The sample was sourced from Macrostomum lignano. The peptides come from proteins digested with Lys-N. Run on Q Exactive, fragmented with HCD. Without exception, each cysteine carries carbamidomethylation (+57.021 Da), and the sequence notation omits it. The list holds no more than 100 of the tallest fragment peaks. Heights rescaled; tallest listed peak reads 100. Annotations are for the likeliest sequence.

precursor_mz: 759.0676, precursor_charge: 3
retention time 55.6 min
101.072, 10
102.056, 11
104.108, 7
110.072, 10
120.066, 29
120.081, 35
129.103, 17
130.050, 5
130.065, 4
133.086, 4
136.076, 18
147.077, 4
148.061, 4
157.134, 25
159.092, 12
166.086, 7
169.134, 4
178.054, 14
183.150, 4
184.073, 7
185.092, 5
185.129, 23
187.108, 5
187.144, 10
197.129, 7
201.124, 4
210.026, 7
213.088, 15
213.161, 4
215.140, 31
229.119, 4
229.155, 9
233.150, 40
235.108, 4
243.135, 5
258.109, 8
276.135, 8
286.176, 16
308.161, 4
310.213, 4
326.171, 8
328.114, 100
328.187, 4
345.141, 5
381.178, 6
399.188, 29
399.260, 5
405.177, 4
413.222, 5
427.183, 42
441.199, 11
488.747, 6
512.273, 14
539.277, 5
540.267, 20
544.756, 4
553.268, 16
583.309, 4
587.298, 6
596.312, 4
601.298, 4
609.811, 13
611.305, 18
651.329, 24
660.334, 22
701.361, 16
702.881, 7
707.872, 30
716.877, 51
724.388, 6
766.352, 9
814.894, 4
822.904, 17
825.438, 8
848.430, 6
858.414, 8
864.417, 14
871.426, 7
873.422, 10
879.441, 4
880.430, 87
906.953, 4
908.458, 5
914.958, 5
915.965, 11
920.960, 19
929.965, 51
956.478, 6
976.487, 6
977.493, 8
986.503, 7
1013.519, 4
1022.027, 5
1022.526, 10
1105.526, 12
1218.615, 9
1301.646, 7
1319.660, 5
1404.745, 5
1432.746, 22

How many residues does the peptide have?
20 residues in total.

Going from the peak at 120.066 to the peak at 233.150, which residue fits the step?
gap=113.084; residue=leucine or isoleucine (L/I); residue mass=113.084

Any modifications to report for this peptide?
The answer is no.

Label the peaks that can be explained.
m/z 101.072: Q immonium
m/z 102.056: y1-H2O
m/z 120.066: y1
m/z 120.081: F immonium
m/z 157.134: internal-LA-CO
m/z 185.092: internal-PD-CO
m/z 185.129: internal-LA
m/z 213.088: internal-PD
m/z 213.161: internal-VL
m/z 215.140: y2-H2O
m/z 233.150: y2
m/z 243.135: internal-EL
m/z 258.109: internal-QE
m/z 276.135: internal-FQ
m/z 286.176: y3-H2O
m/z 326.171: internal-LPD
m/z 328.114: internal-PDD
m/z 328.187: internal-DVL
m/z 399.260: y4-H2O
m/z 405.177: internal-FQE
m/z 427.183: internal-PDDV
m/z 441.199: internal-LPDD
m/z 488.747: b8 2+
m/z 540.267: internal-PDDVL
m/z 544.756: b9-NH3 2+
m/z 553.268: b9 2+
m/z 601.298: b10-NH3 2+
m/z 609.811: b10 2+
m/z 611.305: internal-PDDVLA
m/z 651.329: b11-H2O 2+
m/z 660.334: b11 2+
m/z 701.361: b6
m/z 707.872: b12-H2O 2+
m/z 716.877: b12 2+
m/z 825.438: y8-H2O
m/z 848.430: b7
m/z 871.426: b15-H2O 2+
m/z 880.430: b15 2+
m/z 920.960: b16-H2O 2+
m/z 929.965: b16 2+
m/z 976.487: b8
m/z 977.493: b17-H2O 2+
m/z 986.503: b17 2+
m/z 1013.519: b18-NH3 2+
m/z 1022.027: b18 2+
m/z 1022.526: b18 2+ 13C
m/z 1105.526: b9
m/z 1218.615: b10
m/z 1301.646: b11-H2O
m/z 1319.660: b11
m/z 1404.745: a12
m/z 1432.746: b12

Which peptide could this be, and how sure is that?
1. KREATDFQELTLPDDVLALT: confident, 99%

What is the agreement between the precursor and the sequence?
Calculated m/z: 759.0654; error: +2.9 ppm.

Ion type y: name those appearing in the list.
y1 and y2.